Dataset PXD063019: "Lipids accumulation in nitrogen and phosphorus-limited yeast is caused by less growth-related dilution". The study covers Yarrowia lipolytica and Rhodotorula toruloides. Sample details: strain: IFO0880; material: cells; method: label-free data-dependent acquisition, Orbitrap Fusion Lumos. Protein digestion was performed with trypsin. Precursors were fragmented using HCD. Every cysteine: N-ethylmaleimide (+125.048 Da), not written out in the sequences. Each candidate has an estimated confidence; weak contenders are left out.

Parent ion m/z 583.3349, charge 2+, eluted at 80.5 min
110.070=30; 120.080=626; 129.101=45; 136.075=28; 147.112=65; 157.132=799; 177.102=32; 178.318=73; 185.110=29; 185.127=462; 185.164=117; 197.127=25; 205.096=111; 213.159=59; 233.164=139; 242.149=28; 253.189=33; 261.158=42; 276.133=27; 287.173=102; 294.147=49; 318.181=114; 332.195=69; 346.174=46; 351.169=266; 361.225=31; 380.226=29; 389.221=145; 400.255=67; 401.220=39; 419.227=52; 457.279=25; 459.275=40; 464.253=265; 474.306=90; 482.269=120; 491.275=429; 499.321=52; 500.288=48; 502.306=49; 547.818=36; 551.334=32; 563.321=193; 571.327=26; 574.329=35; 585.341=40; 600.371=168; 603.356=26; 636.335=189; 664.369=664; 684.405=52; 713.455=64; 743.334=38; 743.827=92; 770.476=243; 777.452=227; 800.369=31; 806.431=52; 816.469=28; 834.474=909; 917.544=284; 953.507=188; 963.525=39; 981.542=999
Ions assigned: immonium F at 120.080; y1-H2O at 129.101; y1 at 147.112; a2 at 157.132; int. FG-CO at 177.102; b2 at 185.127; int. VL-CO at 185.164; int. FG at 205.096; int. VL at 213.159; int. LF-CO at 233.164; int. LF at 261.158; y3-CH4SO at 287.173; y2 at 294.147; int. LFG at 318.181; b3 at 332.195; y3 at 351.169; a4 at 361.225; y7-H2O++ at 380.226; b4 at 389.221; y4-CH4SO at 400.255; int. FGLT at 419.227; y9-CH4SO++ at 459.275; y4 at 464.253; a5 at 474.306; y9-H2O++ at 482.269; y9++ at 491.275; y5-CH4SO at 499.321; b5 at 502.306; y10++ at 547.818; parent-CH4SO++ at 551.334; y5 at 563.321; parent-H2O++ at 574.329; b6-H2O at 585.341; y6-CH4SO at 600.371; y6 at 664.369; b7-H2O at 684.405; y7-CH4SO at 713.455; y8-CH4SO at 770.476; y7 at 777.452; y8-H2O at 816.469; y8 at 834.474; y9-CH4SO at 917.544; y9-H2O at 963.525; y9 at 981.542
Top candidate: ALFGLTVLGM(+15.99)K [0.99]
PTMs: oxidation on M10; Formula: C54H92N12O14S; Calculated mass: 1164.6577 Da; Explained intensity: 89%; Bonds covered: 10 of 10; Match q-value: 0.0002; Observed mass: 1164.655 Da; Order taken from the database: none